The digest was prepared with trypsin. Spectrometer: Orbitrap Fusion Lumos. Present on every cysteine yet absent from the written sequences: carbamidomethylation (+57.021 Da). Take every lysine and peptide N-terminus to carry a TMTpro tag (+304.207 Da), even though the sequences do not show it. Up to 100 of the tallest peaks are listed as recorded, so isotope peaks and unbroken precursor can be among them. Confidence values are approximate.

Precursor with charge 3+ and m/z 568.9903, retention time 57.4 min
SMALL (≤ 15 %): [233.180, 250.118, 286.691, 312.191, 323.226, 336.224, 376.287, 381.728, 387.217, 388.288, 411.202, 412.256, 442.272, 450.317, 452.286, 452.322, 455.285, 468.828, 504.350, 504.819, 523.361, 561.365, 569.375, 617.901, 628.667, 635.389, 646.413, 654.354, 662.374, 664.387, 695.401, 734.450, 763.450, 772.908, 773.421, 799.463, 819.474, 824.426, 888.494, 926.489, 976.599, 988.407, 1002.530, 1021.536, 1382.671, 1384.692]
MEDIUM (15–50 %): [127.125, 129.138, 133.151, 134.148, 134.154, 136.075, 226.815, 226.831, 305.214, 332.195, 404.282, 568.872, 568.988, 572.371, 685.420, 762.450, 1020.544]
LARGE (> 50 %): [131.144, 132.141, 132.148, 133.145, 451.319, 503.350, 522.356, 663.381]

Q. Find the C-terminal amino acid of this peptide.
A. Lysine, i.e. K.

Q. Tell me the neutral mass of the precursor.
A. 1703.949 Da [(m/z − 1.00728) × 3].

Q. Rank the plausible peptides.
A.
  VVCVGSNYAK - 0.99

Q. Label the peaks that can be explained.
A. 451.319 -> y1 | 522.356 -> y2 | 685.420 -> y3 | 799.463 -> y4 | 404.282 -> b1 | 503.350 -> b2 | 663.381 -> b3 | 762.450 -> b4 | 819.474 -> b5 | 1020.544 -> b7 | 926.489 -> y6-NH3 | 888.494 -> b6-H2O | 1002.530 -> b7-H2O | 376.287 -> a1 | 635.389 -> a3 | 734.450 -> a4 | 568.988 -> precursor 3+ | 136.075 -> imm. Y | 305.214 -> cleaved tag | 127.125 -> tag reporter | 129.138 -> tag reporter | 131.144 -> tag reporter | 132.141 -> tag reporter | 132.148 -> tag reporter | 133.145 -> tag reporter | 133.151 -> tag reporter | 134.148 -> tag reporter | 134.154 -> tag reporter | 452.322 -> y1 M+1 | 504.350 -> b2 M+1 | 523.361 -> y2 M+1 | 664.387 -> b3 M+1 | 763.450 -> b4 M+1

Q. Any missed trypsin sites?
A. No.

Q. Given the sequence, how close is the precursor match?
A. Calculated m/z: 568.9915; error: -2.1 ppm.